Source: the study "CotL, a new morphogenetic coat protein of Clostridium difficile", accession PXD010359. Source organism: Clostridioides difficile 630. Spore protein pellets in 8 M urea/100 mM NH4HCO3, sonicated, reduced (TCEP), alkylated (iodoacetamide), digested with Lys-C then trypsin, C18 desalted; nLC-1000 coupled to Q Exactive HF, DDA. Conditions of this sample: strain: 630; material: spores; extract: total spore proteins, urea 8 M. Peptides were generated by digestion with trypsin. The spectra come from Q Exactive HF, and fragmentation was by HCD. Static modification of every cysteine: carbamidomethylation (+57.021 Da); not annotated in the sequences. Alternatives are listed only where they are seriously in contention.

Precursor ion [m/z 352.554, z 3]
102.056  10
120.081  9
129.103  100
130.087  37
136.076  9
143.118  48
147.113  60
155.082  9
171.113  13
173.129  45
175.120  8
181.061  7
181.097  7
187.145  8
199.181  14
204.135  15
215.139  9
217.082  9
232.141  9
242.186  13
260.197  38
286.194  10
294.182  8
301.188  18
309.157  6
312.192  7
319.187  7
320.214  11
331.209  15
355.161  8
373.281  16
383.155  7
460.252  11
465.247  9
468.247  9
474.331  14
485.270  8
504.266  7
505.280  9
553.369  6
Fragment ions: 129.103 [y1-H2O], 147.113 [y1], 260.197 [y2], 130.087 [y1-NH3], 373.281 [y3], 474.331 [y4], 242.186 [b2], 102.056 [imm(E)], 286.194 [y5²⁺], 468.247 [b4-NH3], 485.270 [b4], 294.182 [internal PTI-H2O], 187.145 [y3²⁺], 312.192 [internal PTI], 553.369 [y5-H2O]
Top hit: LKENPTIIK - 99%
Chemical formula: C48H86N12O14
Explained intensity: 52%
Taxon: Clostridioides difficile